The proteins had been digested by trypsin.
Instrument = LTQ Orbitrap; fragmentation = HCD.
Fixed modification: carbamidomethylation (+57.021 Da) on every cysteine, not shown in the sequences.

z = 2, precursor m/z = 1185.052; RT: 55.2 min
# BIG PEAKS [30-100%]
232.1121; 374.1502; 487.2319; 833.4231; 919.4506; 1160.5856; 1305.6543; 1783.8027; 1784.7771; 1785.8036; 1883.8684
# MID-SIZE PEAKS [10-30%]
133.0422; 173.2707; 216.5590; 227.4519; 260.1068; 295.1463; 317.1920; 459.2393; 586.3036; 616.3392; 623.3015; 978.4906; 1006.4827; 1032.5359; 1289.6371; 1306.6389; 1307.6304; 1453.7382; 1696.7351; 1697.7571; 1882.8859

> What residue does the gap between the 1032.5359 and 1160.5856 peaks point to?
The distance between the peaks is 128.0497, which fits the residue mass of glutamine (Q), 128.0586.

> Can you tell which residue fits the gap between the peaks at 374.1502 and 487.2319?
Subtraction gives 113.0817, which matches the residue mass of leucine or isoleucine (L/I) (113.0841).

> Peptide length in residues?
The peptide has 21 residues.

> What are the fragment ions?
- a1, 133.04
- a2, 232.11
- b2, 260.11
- y3, 317.19
- b3, 374.15
- a4, 459.24
- b4, 487.23
- b5, 586.30
- y6, 616.34
- y9, 919.45
- y10, 1032.54
- y11, 1160.59
- y12, 1289.64
- y16, 1783.80
- y17, 1882.89

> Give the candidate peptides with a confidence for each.
CVNLVSDEYEQLSSEGLEAAR (99%)

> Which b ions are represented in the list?
b2, b3, b4 and b5.

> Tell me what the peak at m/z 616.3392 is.
The ion observed at m/z 616.3392 is y6. It represents the last 6 residues (GLEAAR), charge 1+.

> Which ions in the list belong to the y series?
y3, y6, y9, y10, y11, y12, y16 and y17.